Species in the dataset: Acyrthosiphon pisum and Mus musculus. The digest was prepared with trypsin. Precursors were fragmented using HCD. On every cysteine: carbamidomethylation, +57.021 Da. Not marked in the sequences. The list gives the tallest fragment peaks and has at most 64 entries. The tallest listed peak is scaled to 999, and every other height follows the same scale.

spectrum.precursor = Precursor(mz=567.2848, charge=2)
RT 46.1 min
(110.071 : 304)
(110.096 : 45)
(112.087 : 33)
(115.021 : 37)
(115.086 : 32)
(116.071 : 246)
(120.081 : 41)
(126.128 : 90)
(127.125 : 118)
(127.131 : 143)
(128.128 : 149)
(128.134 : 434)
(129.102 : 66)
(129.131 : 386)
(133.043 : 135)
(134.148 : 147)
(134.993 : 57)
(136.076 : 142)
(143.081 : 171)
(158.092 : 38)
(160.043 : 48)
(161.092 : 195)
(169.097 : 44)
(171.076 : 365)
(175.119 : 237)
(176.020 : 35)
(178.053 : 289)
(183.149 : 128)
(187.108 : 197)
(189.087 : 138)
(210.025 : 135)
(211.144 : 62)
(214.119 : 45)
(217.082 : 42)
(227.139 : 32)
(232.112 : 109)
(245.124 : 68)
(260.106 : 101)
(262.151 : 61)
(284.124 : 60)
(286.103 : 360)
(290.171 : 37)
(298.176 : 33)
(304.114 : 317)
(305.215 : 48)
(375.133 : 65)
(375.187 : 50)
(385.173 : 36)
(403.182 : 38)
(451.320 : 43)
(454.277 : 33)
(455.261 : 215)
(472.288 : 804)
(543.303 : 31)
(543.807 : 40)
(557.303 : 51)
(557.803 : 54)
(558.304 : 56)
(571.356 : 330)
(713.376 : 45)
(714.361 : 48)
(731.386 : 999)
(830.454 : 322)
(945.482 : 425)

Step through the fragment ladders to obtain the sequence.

The precursor appears at m/z 567.2848 with charge 2+; its neutral mass is 1132.555 Da.

y series from the C-terminal end, starting value H2O + H+ (19.018):
y1 175.119: +156.101 = R
y2 262.151: +87.032 = S
y4 472.288: +210.137 = a gap that could be L/I + P
y5 571.356: +99.068 = V
y6 731.386: +160.030 = C(+57.02)
y7 830.454: +99.068 = V
y8 945.482: +115.028 = D
From the last y ion up to MH+: 188.08 = a gap that could be G + M, or S + T

b series, read from the N-terminus, beginning at a proton (1.007):
b2 189.087: +188.080 = a gap that could be G + M, or S + T
b3 304.114: +115.027 = D
b4 403.182: +99.068 = V

What the steps support is <188.080>DVCV<210.137>SR; they leave the rest open.

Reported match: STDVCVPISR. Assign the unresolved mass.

ST accounts for the 188.080 gap (calc. 188.080).
PI accounts for the 210.137 gap (calc. 210.137).
Its calculated mass is 1132.555 Da, and the precursor gives 1132.555.

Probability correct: 0.99
Assignments:
- 175.119: y1
- 262.151: y2
- 472.288: y4
- 571.356: y5
- 731.386: y6
- 830.454: y7
- 945.482: y8
- 189.087: b2
- 304.114: b3
- 403.182: b4
- 158.092: y1-NH3
- 245.124: y2-NH3
- 454.277: y4-H2O
- 455.261: y4-NH3
- 713.376: y6-H2O
- 714.361: y6-NH3
- 171.076: b2-H2O
- 286.103: b3-H2O
- 385.173: b4-H2O
- 161.092: a2
- 375.187: a4
- 183.149: PI-CO internal
- 211.144: PI internal
- 217.082: TD internal
- 232.112: VC-CO internal
- 260.106: VC internal
- 298.176: PIS internal
- 375.133: DVC internal
- 112.087: imm. R-NH3
- 133.043: imm. C(cam)